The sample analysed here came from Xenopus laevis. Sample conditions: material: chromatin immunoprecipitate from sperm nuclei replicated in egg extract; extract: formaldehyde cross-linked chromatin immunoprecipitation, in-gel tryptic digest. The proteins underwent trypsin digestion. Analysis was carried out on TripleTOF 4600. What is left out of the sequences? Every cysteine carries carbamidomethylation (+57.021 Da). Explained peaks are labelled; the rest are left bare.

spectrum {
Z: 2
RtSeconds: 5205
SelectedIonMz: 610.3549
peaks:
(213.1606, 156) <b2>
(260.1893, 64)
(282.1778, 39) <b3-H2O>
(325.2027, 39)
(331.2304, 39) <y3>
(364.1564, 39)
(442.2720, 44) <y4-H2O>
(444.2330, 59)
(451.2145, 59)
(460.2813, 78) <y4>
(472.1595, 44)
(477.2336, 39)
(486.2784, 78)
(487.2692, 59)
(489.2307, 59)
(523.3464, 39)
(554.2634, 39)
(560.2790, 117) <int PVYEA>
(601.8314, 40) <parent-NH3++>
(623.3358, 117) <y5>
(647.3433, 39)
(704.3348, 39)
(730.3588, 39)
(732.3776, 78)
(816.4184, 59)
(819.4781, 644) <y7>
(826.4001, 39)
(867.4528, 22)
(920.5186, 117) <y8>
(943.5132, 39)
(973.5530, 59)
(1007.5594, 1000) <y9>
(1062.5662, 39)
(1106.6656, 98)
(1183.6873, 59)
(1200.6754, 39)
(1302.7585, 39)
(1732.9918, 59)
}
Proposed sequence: IVSTPVYEALK (confidence 99%)
Modifications: none; Precursor mass error: +7.6 ppm; Explained intensity: 64%; From protein: UDP-glucose ceramide glucosyltransferase-like 1 (uggt2.L, A0A1L8HH73); Residues: 312-322; Species: Xenopus laevis; Residues the ladder does not order: I1-V2, P5-V6, A9-K11